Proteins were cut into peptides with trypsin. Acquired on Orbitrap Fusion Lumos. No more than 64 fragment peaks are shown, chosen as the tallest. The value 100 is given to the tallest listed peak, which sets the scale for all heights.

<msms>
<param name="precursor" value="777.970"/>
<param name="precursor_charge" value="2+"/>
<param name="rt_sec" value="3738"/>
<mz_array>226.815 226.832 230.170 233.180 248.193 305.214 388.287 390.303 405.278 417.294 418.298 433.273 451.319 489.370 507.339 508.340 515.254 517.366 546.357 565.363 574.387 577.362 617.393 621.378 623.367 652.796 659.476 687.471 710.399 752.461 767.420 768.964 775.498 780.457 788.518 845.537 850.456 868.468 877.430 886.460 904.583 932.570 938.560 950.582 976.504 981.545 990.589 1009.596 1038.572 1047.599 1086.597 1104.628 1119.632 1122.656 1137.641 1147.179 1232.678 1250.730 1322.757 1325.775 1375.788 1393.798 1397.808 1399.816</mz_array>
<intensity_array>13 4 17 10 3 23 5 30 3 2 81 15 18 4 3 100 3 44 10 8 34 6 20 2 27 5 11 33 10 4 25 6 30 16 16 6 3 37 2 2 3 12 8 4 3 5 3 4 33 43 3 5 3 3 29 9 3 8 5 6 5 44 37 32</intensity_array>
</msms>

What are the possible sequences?
[+304.2071]-IVGITGSN[+0.9840]GK[+304.2071] (99%)

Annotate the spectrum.
508.340 y2+, 418.298 b1+, 517.366 b2+, 1047.599 b8+, 868.468 y6+, 574.387 b3+, 687.471 b4+, 1038.572 y8+, 390.303 a1+, 1137.641 y9+, 623.367 y3+, 767.420 y5+, 305.214 whole tag, 451.319 y1+, 788.518 b5+, 932.570 b7+, 659.476 a4+, 710.399 y4+, 845.537 b6+, 768.964 prec-H2O++, 981.545 y7+, 1104.628 b9+, 489.370 a2+, 1119.632 y9-H2O+, 850.456 y6-H2O+

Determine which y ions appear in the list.
y1, y2, y3, y4, y5, y6, y7, y8 and y9.

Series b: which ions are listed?
b1, b2, b3, b4, b5, b6, b7, b8 and b9.

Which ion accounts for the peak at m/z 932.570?
The signal at m/z 932.570 corresponds to b7+, namely the first 7 residues (IVGITGS), charge 1+.

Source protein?
UDP-N-acetylmuramoyl-tripeptide--D-alanyl-D-alanine ligase (murF, Q6MIF5), residues 109 to 118.